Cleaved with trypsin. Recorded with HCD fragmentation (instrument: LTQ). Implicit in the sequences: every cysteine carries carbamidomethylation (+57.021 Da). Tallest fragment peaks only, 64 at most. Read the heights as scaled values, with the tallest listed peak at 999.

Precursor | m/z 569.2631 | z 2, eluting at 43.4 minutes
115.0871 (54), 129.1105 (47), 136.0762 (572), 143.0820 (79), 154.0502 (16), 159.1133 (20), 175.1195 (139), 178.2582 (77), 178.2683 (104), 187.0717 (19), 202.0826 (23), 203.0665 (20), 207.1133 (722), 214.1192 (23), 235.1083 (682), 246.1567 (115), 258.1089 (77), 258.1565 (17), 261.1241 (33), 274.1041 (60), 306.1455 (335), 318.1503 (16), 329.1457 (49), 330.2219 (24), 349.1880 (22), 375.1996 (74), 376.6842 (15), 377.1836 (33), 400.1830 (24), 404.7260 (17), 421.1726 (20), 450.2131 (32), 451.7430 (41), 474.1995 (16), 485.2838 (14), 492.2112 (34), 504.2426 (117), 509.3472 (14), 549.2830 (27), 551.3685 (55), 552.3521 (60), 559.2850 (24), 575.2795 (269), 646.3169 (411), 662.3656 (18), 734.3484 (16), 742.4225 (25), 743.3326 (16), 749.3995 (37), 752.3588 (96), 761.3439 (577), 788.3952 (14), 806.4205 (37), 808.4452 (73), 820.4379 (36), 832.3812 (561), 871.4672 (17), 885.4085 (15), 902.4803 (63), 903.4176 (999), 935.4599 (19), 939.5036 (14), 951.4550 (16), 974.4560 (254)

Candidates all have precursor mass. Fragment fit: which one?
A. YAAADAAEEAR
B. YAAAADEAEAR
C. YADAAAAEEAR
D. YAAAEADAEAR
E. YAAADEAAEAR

Answer: A
Per candidate, the matched b and y ions number 14 for A, 11 for B, 12 for C, 10 for D and 12 for E.

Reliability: 99%
Fragment matches: 115.0871 -> int AA-CO; 136.0762 -> immonium Y; 143.0820 -> int AA; 175.1195 -> y1; 187.0717 -> int AD; 207.1133 -> a2; 214.1192 -> int AAA; 235.1083 -> b2; 246.1567 -> y2; 258.1089 -> int AAD; 306.1455 -> b3; 329.1457 -> int AAAD; 349.1880 -> a4; 375.1996 -> y3; 377.1836 -> b4; 474.1995 -> b5-H2O; 492.2112 -> b5; 504.2426 -> y4; 575.2795 -> y5; 646.3169 -> y6; 743.3326 -> y7-H2O; 761.3439 -> y7; 832.3812 -> y8; 885.4085 -> y9-H2O; 903.4176 -> y9; 974.4560 -> y10